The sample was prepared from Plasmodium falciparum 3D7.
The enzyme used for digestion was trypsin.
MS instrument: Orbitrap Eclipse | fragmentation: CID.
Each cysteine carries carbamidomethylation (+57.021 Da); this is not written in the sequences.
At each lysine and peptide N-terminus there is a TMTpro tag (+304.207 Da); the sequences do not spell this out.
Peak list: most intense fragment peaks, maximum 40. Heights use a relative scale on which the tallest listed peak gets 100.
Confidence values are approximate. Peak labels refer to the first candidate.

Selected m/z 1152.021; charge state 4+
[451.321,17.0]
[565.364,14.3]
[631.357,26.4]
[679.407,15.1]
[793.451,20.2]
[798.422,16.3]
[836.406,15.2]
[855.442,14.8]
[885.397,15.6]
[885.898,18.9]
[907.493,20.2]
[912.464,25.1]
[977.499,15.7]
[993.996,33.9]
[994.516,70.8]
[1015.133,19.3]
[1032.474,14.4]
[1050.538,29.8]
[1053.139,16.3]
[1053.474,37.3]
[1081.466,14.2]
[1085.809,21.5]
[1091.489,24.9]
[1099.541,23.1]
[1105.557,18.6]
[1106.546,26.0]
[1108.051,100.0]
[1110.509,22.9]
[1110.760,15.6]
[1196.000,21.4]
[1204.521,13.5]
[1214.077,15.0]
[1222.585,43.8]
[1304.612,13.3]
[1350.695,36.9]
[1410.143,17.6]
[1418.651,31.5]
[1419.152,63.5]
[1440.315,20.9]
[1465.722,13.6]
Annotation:
m/z 451.321: y1
m/z 565.364: y2
m/z 679.407: y3
m/z 793.451: y4
m/z 907.493: y5
m/z 1350.695: y9
m/z 1465.722: y10
m/z 885.397: y12^2+
m/z 1081.466: y15^2+
m/z 1196.000: y17^2+
m/z 631.357: b5^2+
m/z 798.422: b8^2+
m/z 855.442: b9^2+
m/z 912.464: b10^2+
m/z 993.996: b11^2+
m/z 1050.538: b12^2+
m/z 1108.051: b13^2+
m/z 1222.585: b15^2+
m/z 1418.651: b18^2+
m/z 1085.809: b21^3+
m/z 1204.521: b24^3+
m/z 977.499: y6-17
m/z 1105.557: y7-18
m/z 1106.546: y7-17
m/z 836.406: y12-98^2+
m/z 1032.474: y15-98^2+
m/z 1099.541: b13-17^2+
m/z 1214.077: b15-17^2+
m/z 1410.143: b18-17^2+
m/z 885.898: y12^2+ 13C
m/z 1419.152: b18^2+ 13C
Best hit: KEEHEGYNNNYIDNDYNDHS(+79.97)DNIESNNNNK
Reliability: confident, 98%
Lower-ranked matches: none
Modifications: phosphorylation on S20 | Calculated mass: 4604.0571 Da | Explained intensity: 76% | Protein match: KHDC4/BBP-like KH-domain type I domain-containing protein (PF3D7_0510100, Q8I403) | Position in protein: 751-780 | Precursor neutral mass: 4604.055 Da | Stretches of unproven order: K1-E5, G6-N8, N14-D15, Y16-D18, H19-S20, N22-E24